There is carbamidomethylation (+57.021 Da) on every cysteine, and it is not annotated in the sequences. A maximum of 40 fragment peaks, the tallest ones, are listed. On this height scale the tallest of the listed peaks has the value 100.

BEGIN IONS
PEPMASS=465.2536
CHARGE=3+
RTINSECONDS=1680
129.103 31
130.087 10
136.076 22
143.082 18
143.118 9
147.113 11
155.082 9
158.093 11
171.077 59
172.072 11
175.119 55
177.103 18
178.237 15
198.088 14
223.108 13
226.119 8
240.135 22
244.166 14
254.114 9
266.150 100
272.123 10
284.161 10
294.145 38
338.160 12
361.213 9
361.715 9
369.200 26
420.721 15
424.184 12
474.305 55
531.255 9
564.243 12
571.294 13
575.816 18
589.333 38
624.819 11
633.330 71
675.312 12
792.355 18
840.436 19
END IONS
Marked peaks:
  175.12 y1 +R
  474.31 y4 +SLV
  589.33 y5 +N(deam)
  575.82 y9++
  633.33 y10++ +D
  158.09 y1-NH3
  624.82 y10-NH3++
  226.12 b2-H2O
  675.31 b5-NH3
  338.16 b5-NH3++
  564.24 int DRYE
  136.08 immonium Y
Call: KDRYEIN(deam)SLVR, 0.99
PTMs: deamidation on N7
Mass error: +2.0 ppm
Bond coverage: 5 of 10
Observed mass: 1392.739 Da
Order not shown by the fragments: R3-I6, S8-V10

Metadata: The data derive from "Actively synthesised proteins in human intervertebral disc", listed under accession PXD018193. organism=Homo sapiens. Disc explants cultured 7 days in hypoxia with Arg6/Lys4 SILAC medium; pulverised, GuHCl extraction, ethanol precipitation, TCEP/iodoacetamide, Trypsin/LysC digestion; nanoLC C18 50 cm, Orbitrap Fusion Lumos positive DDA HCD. Experimental condition: material: nucleus pulposus; treatment: ex vivo explant culture with heavy arginine and lysine in hypoxia (1% oxygen); time: 7 days; medium: arginine- and lysine-free alpha-MEM with 10% dialysed FBS, Arg6 and Lys4. Protease for the digest: trypsin. Instrument: Orbitrap Fusion Lumos; fragmentation: HCD.